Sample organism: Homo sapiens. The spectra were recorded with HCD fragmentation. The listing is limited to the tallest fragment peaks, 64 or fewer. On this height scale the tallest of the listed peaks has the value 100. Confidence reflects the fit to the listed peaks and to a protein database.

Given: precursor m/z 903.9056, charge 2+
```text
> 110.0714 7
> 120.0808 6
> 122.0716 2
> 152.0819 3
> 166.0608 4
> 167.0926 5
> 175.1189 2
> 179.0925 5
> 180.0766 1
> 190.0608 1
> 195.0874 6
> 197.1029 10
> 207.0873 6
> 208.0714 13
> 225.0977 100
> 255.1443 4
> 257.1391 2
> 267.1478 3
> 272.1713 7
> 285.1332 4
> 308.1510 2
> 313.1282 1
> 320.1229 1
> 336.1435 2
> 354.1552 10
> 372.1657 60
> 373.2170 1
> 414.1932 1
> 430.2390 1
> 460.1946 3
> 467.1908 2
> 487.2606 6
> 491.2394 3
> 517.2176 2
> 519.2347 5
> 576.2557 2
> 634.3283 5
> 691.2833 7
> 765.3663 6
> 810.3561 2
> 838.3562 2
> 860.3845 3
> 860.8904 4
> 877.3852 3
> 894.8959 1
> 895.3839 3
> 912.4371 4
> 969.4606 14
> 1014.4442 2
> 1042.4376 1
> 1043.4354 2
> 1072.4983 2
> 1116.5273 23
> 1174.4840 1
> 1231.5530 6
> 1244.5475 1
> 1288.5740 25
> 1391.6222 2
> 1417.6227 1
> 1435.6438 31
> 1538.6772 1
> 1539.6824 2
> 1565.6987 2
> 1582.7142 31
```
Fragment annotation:
m/z 175.1189: y1
m/z 272.1713: y2
m/z 373.2170: y3
m/z 430.2390: y4
m/z 487.2606: y5
m/z 634.3283: y6
m/z 765.3663: y7
m/z 912.4371: y8
m/z 969.4606: y9
m/z 1116.5273: y10
m/z 1231.5530: y11
m/z 1288.5740: y12
m/z 1435.6438: y13
m/z 1582.7142: y14
m/z 860.3845: y15^2
m/z 225.0977: b2
m/z 372.1657: b3
m/z 519.2347: b4
m/z 576.2557: b5
m/z 691.2833: b6
m/z 838.3562: b7
m/z 1042.4376: b9
m/z 255.1443: y2-NH3
m/z 1417.6227: y13-H2O
m/z 1565.6987: y14-NH3
m/z 207.0873: b2-H2O
m/z 354.1552: b3-H2O
m/z 197.1029: a2
m/z 491.2394: a4
m/z 810.3561: a7
m/z 1014.4442: a9
m/z 894.8959: precursor-H2O^2
m/z 257.1391: int(HF-CO)
m/z 285.1332: int(HF)
m/z 320.1229: int(FGD)
m/z 467.1908: int(FFGD)
m/z 110.0714: imm. H
m/z 120.0808: imm. F
m/z 860.8904: y15^2+i
m/z 1043.4354: b9+i
Putative peptide: SHFFGDFGFMFGGTPR (0.99)
Molecular formula: C86H111N21O21S | Calculated monoisotopic mass: 1805.7984 Da | Precursor error: -1.0 ppm | Intensity explained: 85% | Bond coverage: 15 of 15 | Protein match: DnaJ homolog subfamily B member 11 (DNAJB11, Q9UBS4) | Neutral mass: 1805.797 Da